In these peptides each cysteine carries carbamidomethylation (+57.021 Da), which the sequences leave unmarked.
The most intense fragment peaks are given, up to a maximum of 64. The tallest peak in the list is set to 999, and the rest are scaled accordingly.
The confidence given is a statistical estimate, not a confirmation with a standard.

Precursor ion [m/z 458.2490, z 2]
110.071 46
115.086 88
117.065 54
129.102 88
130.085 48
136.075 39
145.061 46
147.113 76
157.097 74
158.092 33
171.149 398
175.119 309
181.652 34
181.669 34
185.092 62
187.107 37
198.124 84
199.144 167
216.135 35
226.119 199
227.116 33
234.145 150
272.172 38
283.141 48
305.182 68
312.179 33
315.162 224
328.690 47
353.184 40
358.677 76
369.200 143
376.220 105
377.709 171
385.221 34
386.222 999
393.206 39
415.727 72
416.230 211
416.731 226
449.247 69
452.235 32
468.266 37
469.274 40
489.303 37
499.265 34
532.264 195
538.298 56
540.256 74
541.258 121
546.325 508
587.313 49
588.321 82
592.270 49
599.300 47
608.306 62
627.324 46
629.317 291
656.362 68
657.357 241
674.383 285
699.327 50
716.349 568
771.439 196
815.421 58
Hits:
1. GSPQGLAASK (0.99)
Theoretical neutral mass: 914.4821 Da
Bond coverage: 8 of 9
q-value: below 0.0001
Protein's organism: Mycobacterium tuberculosis
Fragment assignments:
a2: 117.065
y1-H2O: 129.102
y1-NH3: 130.085
b2: 145.061
y1: 147.113
int. SP-CO: 157.097
int. SP: 185.092
int. PQ-CO: 198.124
y2-H2O: 216.135
int. PQ: 226.119
y2: 234.145
int. PQG: 283.141
y3: 305.182
y7-H2O²⁺: 328.690
y4: 376.220
y8-NH3²⁺: 377.709
y8²⁺: 386.222
precursor-H2O²⁺: 449.247
y5: 489.303
int. PQGLAA: 538.298
y6: 546.325
y7-NH3: 657.357
y7: 674.383
y8: 771.439
Further peaks fit a co-eluting peptide: VVSPYGHR/2 at m/z 457.75, with y1 175.119, b2 199.144, y2 312.179, y3 369.200, y4 532.264, y5 629.317, y6 716.349, y7 815.421

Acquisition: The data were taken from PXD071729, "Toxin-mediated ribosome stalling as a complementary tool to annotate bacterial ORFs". Organism(s): Mycobacterium tuberculosis H37Rv. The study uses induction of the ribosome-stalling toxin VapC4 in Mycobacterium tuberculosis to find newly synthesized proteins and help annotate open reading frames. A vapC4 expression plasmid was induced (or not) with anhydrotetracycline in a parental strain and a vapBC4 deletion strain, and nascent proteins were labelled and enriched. Proteins were cut into peptides with trypsin. Recorded on Orbitrap Eclipse.